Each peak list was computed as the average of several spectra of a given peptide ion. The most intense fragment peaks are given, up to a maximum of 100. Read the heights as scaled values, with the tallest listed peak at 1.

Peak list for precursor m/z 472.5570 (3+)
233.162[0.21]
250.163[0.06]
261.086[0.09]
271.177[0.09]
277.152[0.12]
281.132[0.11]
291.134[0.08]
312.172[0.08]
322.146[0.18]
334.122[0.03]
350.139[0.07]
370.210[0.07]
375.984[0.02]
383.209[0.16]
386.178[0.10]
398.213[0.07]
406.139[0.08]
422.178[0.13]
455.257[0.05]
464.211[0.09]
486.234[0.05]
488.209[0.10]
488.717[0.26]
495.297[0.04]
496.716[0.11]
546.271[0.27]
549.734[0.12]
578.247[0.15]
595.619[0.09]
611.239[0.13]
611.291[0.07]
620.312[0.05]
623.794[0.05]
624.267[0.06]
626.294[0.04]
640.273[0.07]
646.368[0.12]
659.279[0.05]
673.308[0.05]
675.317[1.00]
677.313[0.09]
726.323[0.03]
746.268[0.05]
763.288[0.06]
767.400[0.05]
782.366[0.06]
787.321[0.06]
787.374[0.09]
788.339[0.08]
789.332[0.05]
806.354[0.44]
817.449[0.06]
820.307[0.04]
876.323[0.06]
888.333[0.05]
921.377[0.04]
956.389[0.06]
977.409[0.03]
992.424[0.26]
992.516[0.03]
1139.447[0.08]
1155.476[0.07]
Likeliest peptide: FIYWMEYAHR
Est. probability: 99%
Modified residues: none; Molecular formula: C69H90N16O15S; Calculated monoisotopic mass: 1414.6492 Da; Share of listed intensity explained: 52%
Fragment matches:
  312.172 y2
  383.209 y3
  546.271 y4
  675.317 y5
  806.354 y6
  992.424 y7
  496.716 y7^2
  1155.476 y8
  578.247 y8^2
  788.339 y6-H2O
  789.332 y6-NH3
  488.209 y7-NH3^2
  233.162 a2
  261.086 internal ME
  277.152 internal IY
  322.146 internal YW-CO
  350.139 internal YW

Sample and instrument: Species: Zea mays. Fragmented using CID.